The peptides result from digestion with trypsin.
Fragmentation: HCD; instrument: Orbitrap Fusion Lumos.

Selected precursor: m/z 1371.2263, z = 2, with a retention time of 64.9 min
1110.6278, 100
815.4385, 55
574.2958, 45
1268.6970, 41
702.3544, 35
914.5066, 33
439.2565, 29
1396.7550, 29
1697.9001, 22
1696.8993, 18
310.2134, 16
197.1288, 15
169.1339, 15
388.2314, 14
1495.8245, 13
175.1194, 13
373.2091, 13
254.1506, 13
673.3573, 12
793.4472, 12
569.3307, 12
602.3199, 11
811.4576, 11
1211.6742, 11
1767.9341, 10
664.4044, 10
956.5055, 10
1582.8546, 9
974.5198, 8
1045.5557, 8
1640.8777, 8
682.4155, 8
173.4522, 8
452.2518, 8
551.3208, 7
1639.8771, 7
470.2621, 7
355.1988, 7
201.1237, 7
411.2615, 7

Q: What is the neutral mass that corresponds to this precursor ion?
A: 2740.438 Da, obtained as 2 × (m/z − 1.00728).

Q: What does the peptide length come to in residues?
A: Residue count: 27.

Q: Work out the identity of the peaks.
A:
175.1194  y1 +R
388.2314  y3 +NV
574.2958  y5 +GE
702.3544  y6 +Q
815.4385  y7 +L
914.5066  y8 +V
1110.6278  y10 +PV
1211.6742  y11 +T
1268.6970  y12 +G
1396.7550  y13 +Q
1495.8245  y14 +V
1582.8546  y15 +S
1639.8771  y16 +G
1696.8993  y17 +G
1767.9341  y18 +A
201.1237  b2 +VT
373.2091  b4 +AT
470.2621  b5 +P
569.3307  b6 +V
682.4155  b7 +L
811.4576  b8 +E
974.5198  b9 +Y
1045.5557  b10 +A
254.1506  b3-H2O
355.1988  b4-H2O
452.2518  b5-H2O
551.3208  b6-H2O
664.4044  b7-H2O
793.4472  b8-H2O
956.5055  b9-H2O
169.1339  internal PV-CO
197.1288  internal PV
310.2134  internal PVL
411.2615  internal TPVL
439.2565  internal PVLE
602.3199  internal PVLEY
673.3573  internal PVLEYA
1640.8777  y16 isotope
1697.9001  y17 isotope

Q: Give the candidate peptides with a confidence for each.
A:
#1 VTATPVLEYAGGSVQGTPVVLQGENVR	confident, 99%